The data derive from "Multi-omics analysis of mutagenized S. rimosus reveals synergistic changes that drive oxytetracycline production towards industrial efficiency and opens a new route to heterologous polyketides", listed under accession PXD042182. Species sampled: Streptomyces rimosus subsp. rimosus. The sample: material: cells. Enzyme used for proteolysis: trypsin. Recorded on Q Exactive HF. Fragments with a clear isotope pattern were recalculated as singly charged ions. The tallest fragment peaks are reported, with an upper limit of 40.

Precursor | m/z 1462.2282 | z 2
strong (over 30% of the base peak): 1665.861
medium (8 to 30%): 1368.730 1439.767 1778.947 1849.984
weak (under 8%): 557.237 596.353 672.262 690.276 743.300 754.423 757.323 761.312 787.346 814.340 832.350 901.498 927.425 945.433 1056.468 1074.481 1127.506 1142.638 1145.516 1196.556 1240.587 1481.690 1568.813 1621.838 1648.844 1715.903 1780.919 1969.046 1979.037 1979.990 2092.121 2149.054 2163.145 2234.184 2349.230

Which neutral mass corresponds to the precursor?
2922.442 Da; that is (m/z − 1.00728) times 2.

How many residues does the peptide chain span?
29 residues long.

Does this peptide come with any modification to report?
No, none.

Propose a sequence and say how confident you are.
GTGDMLDAALEALPEAPEQLFGTPLGGPR (99%)

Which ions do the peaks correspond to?
557.237: b6-H2O
596.353: y6
672.262: b7-H2O
690.276: b7
743.300: b8-H2O
754.423: y8
761.312: b8
814.340: b9-H2O
832.350: b9
901.498: y9
927.425: b10-H2O
945.433: b10
1056.468: b11-H2O
1074.481: b11
1127.506: b12-H2O
1142.638: y11
1145.516: b12
1240.587: b13-H2O
1368.730: y13
1439.767: y14
1568.813: y15
1648.844: y16-NH3
1665.861: y16
1778.947: y17
1849.984: y18
1979.037: y19
2092.121: y20
2163.145: y21
2234.184: y22
2349.230: y23

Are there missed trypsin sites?
None.